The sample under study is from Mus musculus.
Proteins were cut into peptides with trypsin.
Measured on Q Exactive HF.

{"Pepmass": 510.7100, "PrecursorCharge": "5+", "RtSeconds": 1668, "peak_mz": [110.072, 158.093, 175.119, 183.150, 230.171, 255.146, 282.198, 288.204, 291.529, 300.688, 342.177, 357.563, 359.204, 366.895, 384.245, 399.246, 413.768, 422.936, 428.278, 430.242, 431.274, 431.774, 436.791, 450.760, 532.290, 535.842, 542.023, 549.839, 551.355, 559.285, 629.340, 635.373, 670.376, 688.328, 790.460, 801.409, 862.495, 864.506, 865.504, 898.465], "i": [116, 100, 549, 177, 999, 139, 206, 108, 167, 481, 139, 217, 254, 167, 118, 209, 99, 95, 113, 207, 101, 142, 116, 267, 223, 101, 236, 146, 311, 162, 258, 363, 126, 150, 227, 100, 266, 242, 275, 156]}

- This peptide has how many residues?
  Length: 16 residues.

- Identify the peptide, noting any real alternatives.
  [+229.1629]-RK[+229.1629]EPEPVK[+229.1629]PLEEAPSR (confidence 99%)

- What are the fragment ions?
  230.171 -> cleaved tag | 175.119 -> y1 | 551.355 -> b8^3+ | 359.204 -> y3 | 399.246 -> b6^3+ | 430.242 -> y4 | 366.895 -> b5^3+ | 291.529 -> b3^3+ | 559.285 -> y5 | 898.465 -> y8 | 688.328 -> y6 | 549.839 -> b5^2+ | 342.177 -> y3-NH3 | 436.791 -> b3^2+ | 428.278 -> b3-NH3^2+ | 801.409 -> y7 | 158.093 -> y1-NH3